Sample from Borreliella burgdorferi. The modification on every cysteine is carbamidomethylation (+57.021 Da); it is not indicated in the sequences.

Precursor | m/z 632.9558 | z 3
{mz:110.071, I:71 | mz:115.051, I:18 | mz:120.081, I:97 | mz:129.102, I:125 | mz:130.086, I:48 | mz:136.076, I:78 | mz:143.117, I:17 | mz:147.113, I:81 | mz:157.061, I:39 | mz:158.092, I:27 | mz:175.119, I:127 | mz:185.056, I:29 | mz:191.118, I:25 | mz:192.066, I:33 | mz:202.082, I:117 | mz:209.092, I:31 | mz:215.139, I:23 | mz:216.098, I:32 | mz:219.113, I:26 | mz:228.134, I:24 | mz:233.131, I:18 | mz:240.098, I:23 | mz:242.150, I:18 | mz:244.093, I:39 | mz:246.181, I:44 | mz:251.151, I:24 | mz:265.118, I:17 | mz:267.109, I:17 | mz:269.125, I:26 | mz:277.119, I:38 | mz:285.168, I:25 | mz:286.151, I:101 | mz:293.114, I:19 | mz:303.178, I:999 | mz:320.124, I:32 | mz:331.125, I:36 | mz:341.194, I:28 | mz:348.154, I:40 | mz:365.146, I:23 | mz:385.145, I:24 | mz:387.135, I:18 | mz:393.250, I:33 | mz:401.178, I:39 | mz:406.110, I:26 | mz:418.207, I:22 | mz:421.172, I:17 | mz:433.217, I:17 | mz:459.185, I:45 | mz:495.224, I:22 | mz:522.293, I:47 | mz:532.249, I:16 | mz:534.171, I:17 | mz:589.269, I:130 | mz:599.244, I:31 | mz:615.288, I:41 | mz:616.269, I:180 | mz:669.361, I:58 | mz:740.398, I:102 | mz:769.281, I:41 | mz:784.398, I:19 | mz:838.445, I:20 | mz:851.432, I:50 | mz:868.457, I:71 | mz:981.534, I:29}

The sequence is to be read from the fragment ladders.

The precursor has m/z 632.9558 and charge 3+, which gives a neutral mass of 1895.846 Da.

The y-ion series, read from the C-terminus, with a start of 19.018 (water plus a proton):
y1 147.113: +128.095 = K
y2 246.181: +99.068 = V
y3 393.250: +147.069 = F
y4 522.293: +129.043 = E
y5 669.361: +147.068 = F
y6 740.398: +71.037 = A
y7 868.457: +128.059 = Q
y8 981.534: +113.077 = L/I
The gap from the last y ion to the whole peptide (MH+) is 915.32, which corresponds to a gap (residues unknown)

Reading from the N-terminal end, the b series starts at a proton (1.007):
b2 202.082: +201.075 = possibly N + S
b3 365.146: +163.064 = Y
b 769.281: +404.135 = a gap (residues unknown)

Across the two ladders, b 769.281 to the complement of y 981.534: 147.05 = M(+15.99)

Sequence with mass gaps: [201.075]Y[404.135]M[Oxidation]LQAFEFVK. L is written for L/I.

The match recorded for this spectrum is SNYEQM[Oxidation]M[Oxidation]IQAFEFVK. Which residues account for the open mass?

201.075 = SN (calculated 201.075)
404.135 = EQM[Oxidation] (calculated 404.137)
Its calculated mass is 1895.843 Da, and the precursor gives 1895.846.

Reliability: 99%
Marked peaks:
147.113	y1 +K
246.181	y2 +V
393.250	y3 +F
522.293	y4 +E
669.361	y5 +F
740.398	y6 +A
868.457	y7 +Q
981.534	y8 +I
202.082	b2 +SN
365.146	b3 +Y
769.281	b6 +EQM[Oxidation]
129.102	y1-H2O
130.086	y1-NH3
851.432	y7-NH3
185.056	b2-NH3
348.154	internal AFE
421.172	internal YEQ
495.224	internal AFEF
120.081	immonium F
136.076	immonium Y